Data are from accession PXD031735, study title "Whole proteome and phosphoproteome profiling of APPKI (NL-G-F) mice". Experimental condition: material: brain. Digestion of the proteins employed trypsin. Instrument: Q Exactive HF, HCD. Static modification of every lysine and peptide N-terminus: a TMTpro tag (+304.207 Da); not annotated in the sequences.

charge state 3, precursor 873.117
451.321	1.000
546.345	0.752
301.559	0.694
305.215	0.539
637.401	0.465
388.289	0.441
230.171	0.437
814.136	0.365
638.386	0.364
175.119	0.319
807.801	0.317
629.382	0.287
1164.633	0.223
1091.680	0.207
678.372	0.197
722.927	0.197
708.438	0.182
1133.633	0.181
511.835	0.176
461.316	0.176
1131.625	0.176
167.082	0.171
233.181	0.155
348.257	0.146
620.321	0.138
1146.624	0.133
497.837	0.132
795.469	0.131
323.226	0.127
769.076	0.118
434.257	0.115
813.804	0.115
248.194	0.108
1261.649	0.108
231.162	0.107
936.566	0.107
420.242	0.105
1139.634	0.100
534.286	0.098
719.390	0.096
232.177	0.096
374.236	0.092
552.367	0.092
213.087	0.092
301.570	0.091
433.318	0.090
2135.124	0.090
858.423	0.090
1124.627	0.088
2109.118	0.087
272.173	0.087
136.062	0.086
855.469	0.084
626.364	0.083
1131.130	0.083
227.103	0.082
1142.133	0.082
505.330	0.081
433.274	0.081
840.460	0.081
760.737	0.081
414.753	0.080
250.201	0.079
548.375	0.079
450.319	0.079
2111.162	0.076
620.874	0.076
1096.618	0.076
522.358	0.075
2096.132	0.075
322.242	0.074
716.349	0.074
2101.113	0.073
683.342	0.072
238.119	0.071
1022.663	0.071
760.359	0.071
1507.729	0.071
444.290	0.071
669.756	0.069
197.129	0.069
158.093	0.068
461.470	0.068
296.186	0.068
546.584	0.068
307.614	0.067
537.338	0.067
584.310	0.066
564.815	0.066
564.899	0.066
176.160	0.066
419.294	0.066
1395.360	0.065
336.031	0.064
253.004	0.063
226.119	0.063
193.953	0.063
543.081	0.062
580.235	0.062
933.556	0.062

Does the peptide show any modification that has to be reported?
Yes, it carries phosphorylation on S4 and phosphorylation on S6.

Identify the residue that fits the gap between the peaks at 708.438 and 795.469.
Gap: 87.031 | Match: serine (S) | Residue mass: 87.032

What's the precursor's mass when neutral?
Evaluating 3 × (m/z − 1.00728) gives 2616.329 Da.

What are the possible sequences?
- RKES[Phospho]PS[Phospho]PTGNSAWK (0.98)

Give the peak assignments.
b1++ at 231.162, intact tag at 305.215, a1 at 433.318, y1 at 451.321, b1 at 461.316, b3++ at 511.835, b4-H3PO4++ at 546.345, y2 at 637.401, b6-H3PO4++ at 678.372, y3 at 708.438, y4 at 795.469, prec-H3PO4+++ at 840.460, b3 at 1022.663, b4-H3PO4 at 1091.680, y8-H2O at 1146.624, y8 at 1164.633